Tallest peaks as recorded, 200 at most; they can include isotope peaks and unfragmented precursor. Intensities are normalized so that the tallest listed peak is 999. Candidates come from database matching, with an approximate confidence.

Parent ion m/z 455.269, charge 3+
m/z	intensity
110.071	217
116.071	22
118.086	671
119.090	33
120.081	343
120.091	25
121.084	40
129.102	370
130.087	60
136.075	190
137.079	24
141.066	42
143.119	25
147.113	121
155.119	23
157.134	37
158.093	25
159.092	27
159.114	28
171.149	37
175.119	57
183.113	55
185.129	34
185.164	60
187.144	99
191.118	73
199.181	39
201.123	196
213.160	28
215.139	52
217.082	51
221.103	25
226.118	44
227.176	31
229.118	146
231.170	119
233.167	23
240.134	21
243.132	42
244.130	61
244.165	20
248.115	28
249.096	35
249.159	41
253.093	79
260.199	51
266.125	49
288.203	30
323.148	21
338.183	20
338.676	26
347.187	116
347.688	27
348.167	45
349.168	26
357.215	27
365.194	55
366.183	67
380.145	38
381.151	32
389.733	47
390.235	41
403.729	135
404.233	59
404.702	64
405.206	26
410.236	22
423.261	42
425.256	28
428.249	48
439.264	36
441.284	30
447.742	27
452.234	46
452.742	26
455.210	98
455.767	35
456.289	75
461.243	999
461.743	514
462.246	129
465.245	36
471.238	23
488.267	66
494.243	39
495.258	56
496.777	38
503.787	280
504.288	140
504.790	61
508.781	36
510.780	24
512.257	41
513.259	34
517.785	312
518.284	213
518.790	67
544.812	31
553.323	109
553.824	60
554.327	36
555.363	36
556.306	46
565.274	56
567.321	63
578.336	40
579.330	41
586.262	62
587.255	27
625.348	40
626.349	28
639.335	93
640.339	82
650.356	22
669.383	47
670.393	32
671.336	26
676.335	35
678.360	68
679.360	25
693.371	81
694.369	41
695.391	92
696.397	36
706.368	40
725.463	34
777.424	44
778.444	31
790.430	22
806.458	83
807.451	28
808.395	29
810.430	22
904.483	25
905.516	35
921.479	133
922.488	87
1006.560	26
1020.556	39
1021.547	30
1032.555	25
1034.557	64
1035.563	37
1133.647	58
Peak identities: y1 (118.09); y2 (231.17); b2 (229.12); b3 (357.22); b4 (428.25); b5 (556.31); b6 (669.38); b7 (806.46); b7++ (403.73); b8 (921.48); b8++ (461.24); b9 (1034.56); b9++ (517.79); b10 (1133.65); b10++ (567.32); y2-H2O (213.16); b4-H2O (410.24); b8-H2O++ (452.23); b9-H2O++ (508.78); a2 (201.12); internal-DK (244.13); internal-HD (253.09); internal-KAQI (441.28); internal-HDLV (465.25); imm(H) (110.07); y1 M+1 (119.09); b7++ M+1 (404.23); b8++ M+1 (461.74); b8++ M+2 (462.25); b9++ M+1 (518.28); b9++ M+2 (518.79); b6 M+1 (670.39); b8 M+1 (922.49); b9 M+1 (1035.56)
Call: LDKAQIHDLVLV
Conf.: very strong
Mods: none; Molecular formula: C62H106N16O18; Protein: Heat shock 70 kDa protein 1A (HSPA1A, P0DMV8); Location: 326-337; Cleavage: one end was not made by the enzyme

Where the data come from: This sample is of Homo sapiens origin. Recorded for this sample: material: integrin adhesion complexes from keratinocytes; time: 72 h culture; extract: DTBP-crosslinked integrin adhesion complex isolation, in-gel trypsin digestion. The proteins had been digested by trypsin. The instrument used was Q Exactive HF.